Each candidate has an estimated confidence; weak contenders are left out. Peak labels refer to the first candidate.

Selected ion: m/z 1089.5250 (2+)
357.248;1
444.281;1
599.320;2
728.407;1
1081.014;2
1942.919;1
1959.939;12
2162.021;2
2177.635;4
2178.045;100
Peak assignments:
357.248  y3
444.281  y4
599.320  b6-18
728.407  y6
1081.014  parent-17^2
1942.919  y17-17
1959.939  y17
2178.045  parent
Best candidate: AFPTSISVNNC(cam)VC(cam)HFSPLK, 60%; alternatively other, 40%

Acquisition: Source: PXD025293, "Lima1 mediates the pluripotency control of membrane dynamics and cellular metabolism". Sample species: Mus musculus. The sample: treatment: proximity-dependent biotinylation of Lima1 interactors; extract: anti-biotin antibody enrichment of biotinylated peptides. Cleaved with trypsin. MS instrument: timsTOF Pro. The peak lists were processed by MaxQuant, which moves fragments of known charge to their 1+ m/z.